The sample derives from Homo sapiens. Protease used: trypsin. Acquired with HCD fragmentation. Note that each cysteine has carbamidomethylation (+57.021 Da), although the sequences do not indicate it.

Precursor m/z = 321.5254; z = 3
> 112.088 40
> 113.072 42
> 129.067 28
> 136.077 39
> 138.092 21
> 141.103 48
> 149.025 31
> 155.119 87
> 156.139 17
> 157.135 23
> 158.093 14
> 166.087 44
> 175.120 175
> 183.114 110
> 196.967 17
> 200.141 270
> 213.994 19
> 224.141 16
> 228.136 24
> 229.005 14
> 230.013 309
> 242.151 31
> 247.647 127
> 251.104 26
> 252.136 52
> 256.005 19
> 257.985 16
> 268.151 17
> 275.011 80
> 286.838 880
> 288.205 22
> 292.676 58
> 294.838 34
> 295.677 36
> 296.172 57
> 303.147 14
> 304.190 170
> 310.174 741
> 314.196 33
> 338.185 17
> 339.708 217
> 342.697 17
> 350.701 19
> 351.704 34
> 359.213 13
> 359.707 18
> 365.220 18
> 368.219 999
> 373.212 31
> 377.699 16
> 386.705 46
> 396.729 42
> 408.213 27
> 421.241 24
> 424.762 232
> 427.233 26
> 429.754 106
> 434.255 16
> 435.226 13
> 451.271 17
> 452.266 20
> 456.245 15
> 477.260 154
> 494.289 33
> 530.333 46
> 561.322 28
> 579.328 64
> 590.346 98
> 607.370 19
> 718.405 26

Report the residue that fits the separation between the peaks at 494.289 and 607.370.
The residue mass of leucine or isoleucine (L/I) is 113.084, which matches the gap of 113.081.

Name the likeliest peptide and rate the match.
NLGALYRR 0.99

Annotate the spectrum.
112.088 R-NH3 immonium, 129.067 internal-GA, 136.077 Y immonium, 158.093 y1-NH3, 175.120 y1, 200.141 a2, 228.136 b2, 242.151 internal-LGA, 247.647 y3(2+), 295.677 y4-NH3(2+), 304.190 y4(2+), 314.196 y2-NH3, 338.185 b4-H2O, 339.708 y5(2+), 359.707 y6-NH3(2+), 368.219 y6(2+), 424.762 y7(2+), 451.271 b5-H2O, 477.260 y3-NH3, 494.289 y3, 590.346 y4-NH3, 607.370 y4, 718.405 y6-NH3

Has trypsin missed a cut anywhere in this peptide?
After R7; 1 in total.